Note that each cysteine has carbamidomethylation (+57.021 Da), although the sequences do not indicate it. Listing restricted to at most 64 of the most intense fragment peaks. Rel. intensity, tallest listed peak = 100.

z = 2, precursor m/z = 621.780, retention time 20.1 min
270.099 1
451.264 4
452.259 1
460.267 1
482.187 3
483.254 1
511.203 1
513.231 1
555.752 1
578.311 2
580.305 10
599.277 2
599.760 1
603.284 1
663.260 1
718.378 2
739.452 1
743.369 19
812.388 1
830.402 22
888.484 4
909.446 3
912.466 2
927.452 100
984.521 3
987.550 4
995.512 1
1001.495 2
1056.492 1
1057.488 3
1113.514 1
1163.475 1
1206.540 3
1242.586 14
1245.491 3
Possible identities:
  EGEPSYELYR	99%
PTMs: none | Calculated mass: 1241.5564 Da | Source protein: Glutamate pyruvate transaminase (PDIGIT_LOCUS4689, A0A9W4U9Q5) | Location: 361-370 | Precursor neutral mass: 1241.545 Da
Ion assignments: y3 451.26 | b5-18 482.19 | y4 580.31 | b6 663.26 | y5 743.37 | y6-18 812.39 | y6 830.40 | y7-18 909.45 | y7 927.45 | y8 1056.49 | y9 1113.51

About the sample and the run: The origin of the sample is Periconia digitata. Sample conditions: strain: Y3 (CNCM I-4278); material: mycelium. Protein cleavage by trypsin. The data come from timsTOF Pro.